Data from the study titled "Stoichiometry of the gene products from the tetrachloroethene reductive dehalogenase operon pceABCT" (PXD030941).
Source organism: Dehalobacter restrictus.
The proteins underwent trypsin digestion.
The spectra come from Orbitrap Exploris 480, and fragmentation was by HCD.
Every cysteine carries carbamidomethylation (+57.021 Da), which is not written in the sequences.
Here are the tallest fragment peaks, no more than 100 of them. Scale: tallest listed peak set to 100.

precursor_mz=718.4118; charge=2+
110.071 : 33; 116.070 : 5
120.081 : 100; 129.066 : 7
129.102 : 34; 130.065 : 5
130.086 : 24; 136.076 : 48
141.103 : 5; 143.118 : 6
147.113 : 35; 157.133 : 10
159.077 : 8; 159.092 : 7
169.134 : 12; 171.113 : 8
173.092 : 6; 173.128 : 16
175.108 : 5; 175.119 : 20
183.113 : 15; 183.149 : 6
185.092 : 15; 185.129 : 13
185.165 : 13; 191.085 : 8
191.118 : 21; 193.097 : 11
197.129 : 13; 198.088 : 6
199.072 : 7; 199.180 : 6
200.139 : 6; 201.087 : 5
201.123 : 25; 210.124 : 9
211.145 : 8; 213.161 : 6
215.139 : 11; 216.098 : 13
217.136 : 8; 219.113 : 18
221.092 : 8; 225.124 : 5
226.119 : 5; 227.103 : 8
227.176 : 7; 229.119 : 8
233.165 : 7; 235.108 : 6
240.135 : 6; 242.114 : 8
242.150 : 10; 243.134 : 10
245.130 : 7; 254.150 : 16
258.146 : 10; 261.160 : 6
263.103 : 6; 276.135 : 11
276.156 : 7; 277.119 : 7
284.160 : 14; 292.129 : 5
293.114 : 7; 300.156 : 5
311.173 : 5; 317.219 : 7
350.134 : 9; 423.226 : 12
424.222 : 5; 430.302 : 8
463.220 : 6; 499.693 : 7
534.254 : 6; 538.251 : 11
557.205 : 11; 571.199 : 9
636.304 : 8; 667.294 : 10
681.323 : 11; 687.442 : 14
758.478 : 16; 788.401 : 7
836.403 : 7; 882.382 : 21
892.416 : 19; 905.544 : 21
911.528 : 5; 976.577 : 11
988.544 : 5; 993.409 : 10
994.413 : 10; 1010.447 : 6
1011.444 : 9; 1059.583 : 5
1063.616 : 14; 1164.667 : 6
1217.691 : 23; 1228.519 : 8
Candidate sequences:
* LSATSAFAGSILGIK (confidence 0.99)
Modified residues: none
Precursor error: +0.6 ppm
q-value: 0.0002
Source protein: DegV family EDD domain-containing protein (GQ588_11935, A0A857DLL1)
Position in protein: 172-186
Species: Dehalobacter restrictus
Order not fixed by the main ion series: L1-S2, G9-I11, G13-I14
Annotation: 147.11 [y1 +K], 317.22 [y3 +GI], 430.30 [y4 +L], 687.44 [y7 +GSI], 758.48 [y8 +A], 905.54 [y9 +F], 976.58 [y10 +A], 1063.62 [y11 +S], 1164.67 [y12 +T], 201.12 [b2 +LS], 129.10 [y1-H2O], 130.09 [y1-NH3], 1217.69 [y13-H2O], 183.11 [b2-H2O], 254.15 [b3-H2O], 788.40 [b9-H2O], 173.13 [a2], 198.09 [internal AGS-H2O], 216.10 [internal AGS], 240.14 [internal GSI-H2O], 258.15 [internal GSI], 276.14 [internal FAG], 120.08 [immonium F]